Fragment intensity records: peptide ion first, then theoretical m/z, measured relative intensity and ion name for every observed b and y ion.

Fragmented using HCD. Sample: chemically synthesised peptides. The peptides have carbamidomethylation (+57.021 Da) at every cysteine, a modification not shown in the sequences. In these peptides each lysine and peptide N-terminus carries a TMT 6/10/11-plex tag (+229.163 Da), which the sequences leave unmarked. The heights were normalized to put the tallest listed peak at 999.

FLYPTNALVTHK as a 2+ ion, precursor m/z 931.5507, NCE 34
'376.28': 519 <y1> / '377.24': 529 <b1> /
'490.32': 999 <b2> / '513.33': 460 <y2> /
'605.36': 60 <y9++> / '614.38': 509 <y3> /
'653.39': 979 <b3> / '713.45': 160 <y4> /
'826.53': 110 <y5> / '897.57': 80 <y6> /
'965.53': 50 <b6> / '1036.57': 140 <b7> /
'1149.65': 140 <b8> / '1209.72': 769 <y9> /
'1248.72': 120 <b9> / '1349.77': 70 <b10> /
'1372.78': 160 <y10> / '1485.86': 130 <y11>

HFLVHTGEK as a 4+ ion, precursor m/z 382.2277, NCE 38
'184.12': 280 <b1++> / '257.65': 100 <b2++> /
'288.51': 100 <b5+++> / '314.19': 140 <b3++> /
'367.23': 999 <b1> / '376.28': 799 <y1> /
'400.73': 80 <y5++> / '432.26': 50 <b5++> /
'505.32': 270 <y2> / '514.30': 529 <b2> /
'562.34': 579 <y3> / '627.38': 470 <b3> /
'663.39': 330 <y4> / '726.45': 230 <b4>

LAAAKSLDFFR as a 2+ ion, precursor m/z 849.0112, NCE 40
'175.12': 480 <y1> / '322.19': 70 <y2> /
'343.25': 410 <b1> / '414.29': 320 <b2> /
'469.26': 999 <y3> / '485.33': 260 <b3> /
'500.83': 40 <b6++> / '556.37': 160 <b4> /
'557.37': 60 <b7++> / '584.28': 60 <y4> /
'614.89': 230 <b8++> / '677.89': 20 <y10++> /
'688.42': 40 <b9++> / '697.37': 30 <y5> /
'761.96': 40 <b10++> / '784.40': 50 <y6> /
'913.62': 40 <b5> / '1000.66': 50 <b6> /
'1212.69': 30 <y8> / '1228.77': 80 <b8> /
'1283.73': 40 <y9> / '1354.77': 50 <y10>

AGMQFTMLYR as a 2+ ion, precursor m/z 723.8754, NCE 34
'175.12': 999 <y1> / '301.21': 470 <b1> /
'338.18': 160 <y2> / '358.23': 210 <b2> /
'415.72': 30 <y6++> / '451.27': 130 <y3> /
'489.27': 270 <b3> / '582.31': 90 <y4> /
'617.33': 440 <b4> / '683.35': 80 <y5> /
'764.40': 310 <b5> / '830.42': 130 <y6> /
'865.44': 470 <b6> / '958.48': 130 <y7> /
'996.48': 450 <b7> / '1109.57': 270 <b8> /
'1146.54': 310 <y9> / '1272.63': 120 <b9>

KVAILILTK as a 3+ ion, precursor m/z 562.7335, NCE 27
'376.28': 272 <y1> / '379.27': 272 <b3++> /
'435.81': 363 <b4++> / '477.32': 454 <y2> /
'492.35': 818 <b5++> / '548.90': 999 <b6++> /
'590.41': 454 <y3> / '605.44': 636 <b7++> /
'655.96': 182 <b8++> / '703.49': 272 <y4> /
'816.58': 182 <y5>

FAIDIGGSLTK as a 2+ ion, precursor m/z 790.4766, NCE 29
'376.28': 250 <y1> / '377.24': 310 <b1> /
'448.28': 370 <b2> / '477.32': 150 <y2> /
'561.36': 370 <b3> / '590.41': 50 <y3> /
'676.39': 999 <b4> / '734.46': 140 <y5> /
'789.47': 470 <b5> / '791.48': 719 <y6> /
'846.49': 100 <b6> / '903.51': 70 <b7> /
'904.57': 769 <y7> / '990.55': 50 <b8> /
'1019.59': 350 <y8> / '1103.63': 60 <b9> /
'1132.68': 200 <y9> / '1203.71': 220 <y10>

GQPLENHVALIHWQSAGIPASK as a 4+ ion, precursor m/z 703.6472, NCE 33
'316.20': 424 <y4++> / '376.28': 136 <y1> /
'415.25': 61 <b2> / '463.31': 197 <y2> /
'503.27': 151 <b7++> / '513.63': 45 <b12+++> /
'534.34': 166 <y3> / '552.80': 106 <b8++> /
'575.65': 45 <b13+++> / '588.32': 91 <b9++> /
'618.34': 182 <b14+++> / '625.39': 30 <b4> /
'631.40': 999 <y4> / '644.86': 166 <b10++> /
'647.35': 121 <b15+++> / '671.03': 61 <b16+++> /
'690.04': 409 <b17+++> / '701.41': 121 <b11++> /
'727.73': 15 <b18+++> / '744.48': 15 <y5> /
'754.43': 45 <b5> / '769.94': 121 <b12++> /
'801.50': 45 <y6> / '854.49': 15 <y14++> /
'862.98': 45 <b13++> / '868.47': 76 <b6> /
'872.54': 30 <y7> / '927.00': 30 <b14++> /
'959.57': 45 <y8> / '1005.53': 15 <b7> /
'1034.55': 182 <b17++> / '1091.09': 45 <b18++> /
'1401.81': 15 <b11>

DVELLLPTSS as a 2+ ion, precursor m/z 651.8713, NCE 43
'106.05': 20 <y1> / '193.08': 80 <y2> /
'294.13': 50 <y3> / '345.20': 190 <b1> /
'391.18': 150 <y4> / '444.27': 150 <b2> /
'504.27': 10 <y5> / '573.31': 949 <b3> /
'686.39': 999 <b4> / '799.48': 490 <b5> /
'912.56': 60 <b6>

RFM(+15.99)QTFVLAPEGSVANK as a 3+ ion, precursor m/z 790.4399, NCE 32
'340.69': 20 <b3++> / '376.28': 519 <y1> /
'386.27': 80 <b1> / '404.72': 20 <b4++> /
'455.24': 230 <b5++> / '490.32': 589 <y2> /
'515.79': 140 <y8++> / '528.78': 669 <b6++> /
'551.31': 10 <y9++> / '561.36': 999 <y3> /
'578.31': 619 <b7++> / '634.85': 270 <b8++> /
'660.42': 270 <y4> / '670.37': 110 <b9++> /
'747.46': 170 <y5> / '781.44': 20 <y13++> /
'783.42': 20 <b11++> / '804.48': 500 <y6> /
'808.43': 20 <b4> / '845.47': 70 <y14++> /
'909.48': 50 <b5> / '933.52': 210 <y7> /
'1030.57': 639 <y8> / '1056.55': 150 <b6> /
'1101.61': 110 <y9> / '1155.62': 140 <b7> /
'1214.69': 30 <y10> / '1268.70': 50 <b8> /
'1313.76': 20 <y11> / '1339.74': 70 <b9>

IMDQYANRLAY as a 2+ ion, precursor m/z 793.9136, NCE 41
'182.08': 140 <y1> / '253.12': 40 <y2> /
'343.25': 450 <b1> / '474.29': 240 <b2> /
'522.30': 90 <y4> / '589.32': 999 <b3> /
'611.32': 140 <b8++> / '636.35': 80 <y5> /
'667.86': 30 <b9++> / '707.38': 140 <y6> /
'717.38': 969 <b4> / '870.45': 120 <y7> /
'880.44': 420 <b5> / '951.48': 240 <b6> /
'998.51': 749 <y8> / '1065.52': 150 <b7> /
'1113.53': 100 <y9> / '1244.57': 240 <y10>

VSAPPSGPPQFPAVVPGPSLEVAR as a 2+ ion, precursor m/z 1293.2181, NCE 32
'175.12': 50 <y1> / '246.16': 20 <y2> /
'329.24': 160 <b1> / '345.22': 50 <y3> /
'416.27': 240 <b2> / '474.27': 20 <y4> /
'487.31': 709 <b3> / '584.36': 110 <b4> /
'587.35': 10 <y5> / '768.45': 100 <b6> /
'771.44': 30 <y7> / '825.47': 220 <b7> /
'828.46': 30 <y8> / '880.99': 150 <y17++> /
'909.50': 20 <y18++> / '922.52': 20 <b8> /
'925.51': 579 <y9> / '1001.54': 20 <y20++> /
'1024.58': 140 <y10> / '1050.07': 999 <y21++> /
'1085.59': 30 <y22++> / '1123.65': 30 <y11> /
'1129.10': 10 <y23++> / '1147.63': 50 <b10> /
'1194.68': 10 <y12> / '1291.74': 210 <y13> /
'1294.70': 80 <b11> / '1438.81': 40 <y14> /
'1462.79': 10 <b13> / '1561.86': 40 <b14> /
'1660.93': 60 <b15> / '1663.92': 30 <y16> /
'1760.97': 40 <y17> / '1817.99': 10 <y18>

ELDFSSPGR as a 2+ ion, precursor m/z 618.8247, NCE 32
'175.12': 230 <y1> / '232.14': 10 <y2> /
'329.19': 170 <y3> / '359.21': 330 <b1> /
'416.23': 60 <y4> / '472.30': 130 <b2> /
'503.26': 70 <y5> / '587.32': 999 <b3> /
'650.33': 949 <y6> / '734.39': 140 <b4> /
'765.35': 140 <y7> / '821.42': 230 <b5> /
'878.44': 260 <y8> / '908.46': 360 <b6> /
'1062.53': 130 <b8>

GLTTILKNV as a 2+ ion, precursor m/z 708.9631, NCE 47
'287.19': 739 <b1> / '400.28': 529 <b2> /
'501.32': 559 <b3> / '589.39': 200 <y3> /
'593.40': 40 <b7++> / '602.37': 999 <b4> /
'650.42': 10 <b8++> / '702.47': 150 <y4> /
'715.46': 420 <b5> / '815.56': 50 <y5> /
'828.54': 190 <b6> / '916.60': 40 <y6> /
'1017.65': 20 <y7>

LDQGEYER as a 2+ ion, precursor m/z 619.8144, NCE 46
'175.12': 999 <y1> / '304.16': 110 <y2> /
'343.25': 310 <b1> / '458.28': 879 <b2> /
'467.22': 280 <y3> / '586.34': 190 <b3> /
'596.27': 30 <y4> / '643.36': 340 <b4> /
'653.29': 90 <y5> / '772.40': 330 <b5> /
'781.35': 569 <y6> / '896.37': 140 <y7> /
'935.47': 30 <b6>